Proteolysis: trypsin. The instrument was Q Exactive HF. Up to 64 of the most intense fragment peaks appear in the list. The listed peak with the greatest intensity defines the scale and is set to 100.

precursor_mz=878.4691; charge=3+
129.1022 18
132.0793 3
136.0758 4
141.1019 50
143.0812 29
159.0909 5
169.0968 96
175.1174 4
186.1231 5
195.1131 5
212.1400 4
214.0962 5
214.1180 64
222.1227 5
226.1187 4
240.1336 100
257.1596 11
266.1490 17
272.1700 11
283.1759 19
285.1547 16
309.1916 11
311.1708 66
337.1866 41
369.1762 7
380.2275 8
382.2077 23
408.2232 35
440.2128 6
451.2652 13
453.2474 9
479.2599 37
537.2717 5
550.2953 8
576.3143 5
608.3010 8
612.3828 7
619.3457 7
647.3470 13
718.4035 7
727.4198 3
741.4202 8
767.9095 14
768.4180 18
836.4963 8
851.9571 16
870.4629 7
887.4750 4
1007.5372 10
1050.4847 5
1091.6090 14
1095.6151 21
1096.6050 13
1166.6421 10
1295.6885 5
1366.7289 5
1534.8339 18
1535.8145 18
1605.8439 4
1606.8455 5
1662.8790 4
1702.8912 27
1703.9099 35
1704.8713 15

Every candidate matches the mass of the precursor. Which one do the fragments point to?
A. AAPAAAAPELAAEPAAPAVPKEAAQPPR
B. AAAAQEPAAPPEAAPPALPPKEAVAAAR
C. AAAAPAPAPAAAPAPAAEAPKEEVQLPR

C.

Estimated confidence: 0.99
Peak labels: 143.0812 b2, 175.1174 y1, 186.1231 a3, 214.1180 b3, 240.1336 int(AAP), 257.1596 y4++, 266.1490 int(PAP), 272.1700 y2, 285.1547 b4, 311.1708 int(AAAP), 337.1866 int(APAP), 369.1762 int(PAAE), 382.2077 b5, 408.2232 int(PAPAA), 440.2128 int(PAAEA), 453.2474 b6, 479.2599 int(PAPAAA), 550.2953 b7, 612.3828 y5, 741.4202 y6, 767.9095 y14++, 768.4180 y14++ iso1, 851.9571 y16++, 870.4629 y7, 887.4750 y17++, 1095.6151 y9, 1166.6421 y10, 1295.6885 y11, 1366.7289 y12, 1534.8339 y14, 1605.8439 y15, 1606.8455 y15 iso1, 1702.8912 y16